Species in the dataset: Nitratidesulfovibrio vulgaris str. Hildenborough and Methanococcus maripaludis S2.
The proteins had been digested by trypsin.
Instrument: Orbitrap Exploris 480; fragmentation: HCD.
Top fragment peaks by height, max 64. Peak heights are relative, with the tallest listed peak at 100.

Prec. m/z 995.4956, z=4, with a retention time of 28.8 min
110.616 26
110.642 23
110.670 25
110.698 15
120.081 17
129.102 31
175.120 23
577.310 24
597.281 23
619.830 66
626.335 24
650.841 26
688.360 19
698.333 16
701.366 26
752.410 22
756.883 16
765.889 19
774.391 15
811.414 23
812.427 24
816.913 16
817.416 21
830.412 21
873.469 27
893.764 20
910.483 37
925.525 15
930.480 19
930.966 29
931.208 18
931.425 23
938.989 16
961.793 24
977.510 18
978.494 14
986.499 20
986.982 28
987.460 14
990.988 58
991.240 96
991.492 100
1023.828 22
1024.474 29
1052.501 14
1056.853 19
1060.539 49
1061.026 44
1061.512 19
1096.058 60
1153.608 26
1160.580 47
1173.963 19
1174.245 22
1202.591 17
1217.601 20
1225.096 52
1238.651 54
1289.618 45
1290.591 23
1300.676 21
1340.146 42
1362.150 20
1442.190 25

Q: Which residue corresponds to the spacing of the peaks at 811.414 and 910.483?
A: The step is 99.069; valine (V) has residue mass 99.068 and matches it.

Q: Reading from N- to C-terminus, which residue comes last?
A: Arginine [R].

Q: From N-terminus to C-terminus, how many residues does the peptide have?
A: It has 35 residues.

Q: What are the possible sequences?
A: MKAEHTLVSVGFTEEEAENMLEKHPSELSVGEKHR - near certain, 99%

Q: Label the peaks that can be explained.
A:
120.081: F immonium
175.120: y1
577.310: b11++
597.281: b5
619.830: y11++
626.335: y5
650.841: b12++
688.360: y12++
698.333: b6
701.366: b13++
752.410: y13++
756.883: b14-H2O++
765.889: b14++
811.414: b7
830.412: b15++
873.469: y15++
893.764: y23+++
910.483: b8
925.525: y8
930.480: y16-NH3++
938.989: y16++
961.793: y25+++
990.988: parent-H2O++++
991.240: parent-NH3++++
991.492: parent-NH3++++ 13C
1023.828: y27+++
1056.853: y28+++
1060.539: y18++
1096.058: y19++
1153.608: b11
1160.580: y20++
1225.096: y21++
1238.651: y11
1289.618: y22++
1300.676: b12
1340.146: y23++
1362.150: b24-H2O++
1442.190: y25++

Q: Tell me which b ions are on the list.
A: b5, b6, b7, b8, b11, b12, b13, b14 and b15.